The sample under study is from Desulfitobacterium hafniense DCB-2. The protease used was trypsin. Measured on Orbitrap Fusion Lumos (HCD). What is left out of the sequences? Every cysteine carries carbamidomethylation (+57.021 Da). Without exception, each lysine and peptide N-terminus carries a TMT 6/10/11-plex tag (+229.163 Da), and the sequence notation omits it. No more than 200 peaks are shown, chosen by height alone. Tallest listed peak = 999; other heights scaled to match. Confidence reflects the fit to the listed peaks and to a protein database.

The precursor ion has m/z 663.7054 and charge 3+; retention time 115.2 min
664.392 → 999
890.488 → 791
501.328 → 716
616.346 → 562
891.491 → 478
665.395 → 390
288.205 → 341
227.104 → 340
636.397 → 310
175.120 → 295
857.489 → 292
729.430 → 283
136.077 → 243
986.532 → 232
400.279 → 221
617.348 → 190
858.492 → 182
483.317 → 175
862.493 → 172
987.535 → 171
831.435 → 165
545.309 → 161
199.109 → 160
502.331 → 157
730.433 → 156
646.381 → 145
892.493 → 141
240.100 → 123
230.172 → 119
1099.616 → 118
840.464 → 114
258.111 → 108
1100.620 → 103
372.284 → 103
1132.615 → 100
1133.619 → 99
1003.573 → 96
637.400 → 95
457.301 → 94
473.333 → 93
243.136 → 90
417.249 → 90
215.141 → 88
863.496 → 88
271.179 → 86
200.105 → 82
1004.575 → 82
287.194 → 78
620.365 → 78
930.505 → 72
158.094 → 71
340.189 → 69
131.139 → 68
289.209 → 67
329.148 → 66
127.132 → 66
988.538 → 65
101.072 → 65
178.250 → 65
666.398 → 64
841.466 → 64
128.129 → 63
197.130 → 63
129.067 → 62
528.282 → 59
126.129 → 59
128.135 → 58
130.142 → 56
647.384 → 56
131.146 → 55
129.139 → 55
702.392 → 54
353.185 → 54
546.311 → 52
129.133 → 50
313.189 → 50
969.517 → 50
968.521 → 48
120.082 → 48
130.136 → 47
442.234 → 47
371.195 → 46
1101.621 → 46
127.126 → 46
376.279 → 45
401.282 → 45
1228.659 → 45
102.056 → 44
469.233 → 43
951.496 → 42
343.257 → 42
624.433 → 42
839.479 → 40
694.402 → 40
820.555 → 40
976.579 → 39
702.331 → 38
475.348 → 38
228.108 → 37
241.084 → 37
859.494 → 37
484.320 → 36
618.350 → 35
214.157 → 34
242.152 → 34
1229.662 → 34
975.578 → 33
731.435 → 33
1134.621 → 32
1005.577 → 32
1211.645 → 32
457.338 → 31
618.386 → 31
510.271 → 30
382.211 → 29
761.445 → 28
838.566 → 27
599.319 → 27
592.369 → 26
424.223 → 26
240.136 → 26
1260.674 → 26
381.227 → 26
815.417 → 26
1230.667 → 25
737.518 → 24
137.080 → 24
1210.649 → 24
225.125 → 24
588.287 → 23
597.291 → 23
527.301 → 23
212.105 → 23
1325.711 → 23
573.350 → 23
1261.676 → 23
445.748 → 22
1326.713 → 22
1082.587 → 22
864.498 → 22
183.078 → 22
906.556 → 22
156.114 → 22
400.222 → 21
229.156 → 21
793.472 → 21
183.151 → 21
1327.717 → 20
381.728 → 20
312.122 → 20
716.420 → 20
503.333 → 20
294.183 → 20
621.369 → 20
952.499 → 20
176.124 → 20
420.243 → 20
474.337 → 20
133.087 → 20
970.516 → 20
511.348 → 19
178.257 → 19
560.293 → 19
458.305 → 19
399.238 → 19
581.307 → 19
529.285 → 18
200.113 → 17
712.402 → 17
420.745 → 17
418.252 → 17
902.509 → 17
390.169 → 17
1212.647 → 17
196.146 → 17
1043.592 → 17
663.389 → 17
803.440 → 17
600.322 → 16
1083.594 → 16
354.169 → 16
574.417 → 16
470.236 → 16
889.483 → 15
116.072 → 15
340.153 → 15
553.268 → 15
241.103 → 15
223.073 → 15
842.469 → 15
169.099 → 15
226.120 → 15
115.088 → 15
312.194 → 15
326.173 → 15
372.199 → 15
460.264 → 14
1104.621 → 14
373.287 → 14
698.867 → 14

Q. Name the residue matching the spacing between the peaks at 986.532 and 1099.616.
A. With a residue mass of 113.084, leucine or isoleucine (L/I) matches the gap of 113.084.

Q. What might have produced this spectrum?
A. GLTYPELEQLAQEIR, very high

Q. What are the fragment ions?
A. 101.07 imm. Q, 102.06 imm. E, 126.13 reporter ion, 127.13 reporter ion, 127.13 reporter ion, 128.13 reporter ion, 128.14 reporter ion, 129.13 reporter ion, 129.14 reporter ion, 130.14 reporter ion, 130.14 reporter ion, 131.14 reporter ion, 131.15 reporter ion, 136.08 imm. Y, 137.08 imm. Y isotope, 158.09 y1-NH3, 175.12 y1, 176.12 y1 isotope, 197.13 internal LT-H2O, 199.11 internal PE-CO, 200.11 internal AQ, 200.11 internal PE-CO isotope, 214.16 internal QL-CO, 215.14 internal LT, 225.13 internal EL-H2O, 227.10 internal PE, 228.11 internal PE isotope, 230.17 intact tag, 240.10 internal EQ-H2O, 241.10 internal EQ-H2O isotope, 242.15 internal QL, 243.14 internal EL, 258.11 internal EQ, 271.18 y2-NH3, 287.19 b1, 288.21 y2, 289.21 y2 isotope, 313.19 internal QLA, 329.15 internal AQE, 340.19 internal PEL, 353.19 internal LEQ-H2O, 371.20 internal LEQ, 372.20 internal LEQ isotope, 372.28 a2, 373.29 a2 isotope, 390.17 internal YPE, 399.24 y3-H2O, 400.22 y3-NH3, 400.28 b2, 401.28 b2 isotope, 417.25 y3, 418.25 y3 isotope, 420.24 y7-H2O++, 420.75 y7-H2O++ isotope, 442.23 internal EQLA, 469.23 internal PELE, 470.24 internal PELE isotope, 473.33 a3, 474.34 a3 isotope, 483.32 b3-H2O, 484.32 b3-H2O isotope, 501.33 b3, 502.33 b3 isotope, 503.33 b3 2nd isotope, 527.30 y4-H2O, 528.28 y4-NH3, 529.29 y4-NH3 isotope, 545.31 y4, 546.31 y4 isotope, 597.29 internal PELEQ, 599.32 y5-NH3, 600.32 y5-NH3 isotope, 616.35 y5, 617.35 y5 isotope, 618.35 y5 2nd isotope, 646.38 b4-H2O, 647.38 b4-H2O isotope, 712.40 y6-NH3, 729.43 y6, 730.43 y6 isotope, 731.44 y6 2nd isotope, 761.45 b5, 839.48 y7-H2O, 840.46 y7-NH3, 841.47 y7-NH3 isotope, 842.47 y7-NH3 2nd isotope, 857.49 y7, 858.49 y7 isotope, 859.49 y7 2nd isotope, 862.49 a6, 863.50 a6 isotope, 864.50 a6 2nd isotope, 890.49 b6, 891.49 b6 isotope, 892.49 b6 2nd isotope, 968.52 y8-H2O, 969.52 y8-H2O isotope, 970.52 y8-H2O 2nd isotope, 975.58 a7, 976.58 a7 isotope, 986.53 y8, 987.54 y8 isotope, 988.54 y8 2nd isotope, 1003.57 b7, 1004.58 b7 isotope, 1005.58 b7 2nd isotope, 1082.59 y9-NH3, 1083.59 y9-NH3 isotope, 1099.62 y9, 1100.62 y9 isotope, 1101.62 y9 2nd isotope, 1104.62 a8, 1132.62 b8, 1133.62 b8 isotope, 1134.62 b8 2nd isotope, 1210.65 y10-H2O, 1211.65 y10-NH3, 1212.65 y10-NH3 isotope, 1228.66 y10, 1229.66 y10 isotope, 1230.67 y10 2nd isotope, 1260.67 b9, 1261.68 b9 isotope, 1325.71 y11, 1326.71 y11 isotope, 1327.72 y11 2nd isotope

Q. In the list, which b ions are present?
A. b1, b2, b3, b5, b6, b7, b8 and b9.

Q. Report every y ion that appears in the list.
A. y1, y2, y3, y4, y5, y6, y7, y8, y9, y10 and y11.